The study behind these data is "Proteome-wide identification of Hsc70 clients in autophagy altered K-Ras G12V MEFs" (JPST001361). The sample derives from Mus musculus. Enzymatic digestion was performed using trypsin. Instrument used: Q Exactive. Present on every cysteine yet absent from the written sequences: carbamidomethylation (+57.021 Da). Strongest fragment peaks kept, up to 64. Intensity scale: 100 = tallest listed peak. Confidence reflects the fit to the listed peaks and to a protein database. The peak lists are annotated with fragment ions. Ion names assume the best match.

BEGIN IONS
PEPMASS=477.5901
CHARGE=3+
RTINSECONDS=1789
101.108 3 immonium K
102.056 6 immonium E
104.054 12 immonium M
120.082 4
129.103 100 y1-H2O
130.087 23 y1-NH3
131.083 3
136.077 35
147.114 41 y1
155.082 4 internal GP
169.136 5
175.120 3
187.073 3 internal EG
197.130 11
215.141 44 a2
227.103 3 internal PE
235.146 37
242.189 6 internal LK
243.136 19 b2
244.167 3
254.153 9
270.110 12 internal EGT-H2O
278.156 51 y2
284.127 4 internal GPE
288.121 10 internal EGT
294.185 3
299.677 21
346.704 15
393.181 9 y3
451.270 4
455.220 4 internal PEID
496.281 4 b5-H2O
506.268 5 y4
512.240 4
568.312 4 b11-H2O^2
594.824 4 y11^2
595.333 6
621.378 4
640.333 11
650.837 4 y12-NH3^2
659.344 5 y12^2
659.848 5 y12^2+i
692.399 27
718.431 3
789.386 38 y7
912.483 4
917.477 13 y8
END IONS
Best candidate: IEGTLKGPEIDMK (99%)
Molecular formula: C62H107N15O21S
Calculated monoisotopic mass: 1429.7487 Da
Precursor mass error: -0.1 ppm
Explained intensity: 67%
Backbone bonds with an ion: 8 of 12
Taxon: Mus musculus
Neutral mass: 1429.748 Da
Stretches of unproven order: G3-L5, G7-E9